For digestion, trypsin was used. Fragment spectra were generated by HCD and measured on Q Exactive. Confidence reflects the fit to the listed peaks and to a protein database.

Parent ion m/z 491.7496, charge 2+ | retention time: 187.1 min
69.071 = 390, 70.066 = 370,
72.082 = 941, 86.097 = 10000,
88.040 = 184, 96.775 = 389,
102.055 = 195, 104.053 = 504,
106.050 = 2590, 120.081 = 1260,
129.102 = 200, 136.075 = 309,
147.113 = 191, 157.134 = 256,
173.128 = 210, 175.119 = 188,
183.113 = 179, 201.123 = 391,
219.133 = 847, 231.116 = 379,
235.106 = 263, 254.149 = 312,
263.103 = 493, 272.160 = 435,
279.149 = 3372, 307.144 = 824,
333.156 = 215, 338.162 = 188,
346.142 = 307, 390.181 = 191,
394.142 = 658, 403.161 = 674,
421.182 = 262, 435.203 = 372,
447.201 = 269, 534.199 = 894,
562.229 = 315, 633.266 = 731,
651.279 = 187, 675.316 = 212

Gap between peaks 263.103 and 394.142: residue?
That is a gap of 131.039, so it matches methionine (M) (residue mass 131.040).

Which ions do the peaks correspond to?
- 72.082: V immonium
- 86.097: L/I immonium
- 88.040: y1-H2O
- 104.053: M immonium
- 106.050: y1
- 120.081: F immonium
- 201.123: y2-H2O
- 219.133: y2
- 231.116: int(MV)
- 235.106: a2
- 263.103: b2
- 272.160: y3-H2O
- 346.142: int(DMV)
- 394.142: b3
- 675.316: b6-H2O

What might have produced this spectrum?
FDMVISAIS 95%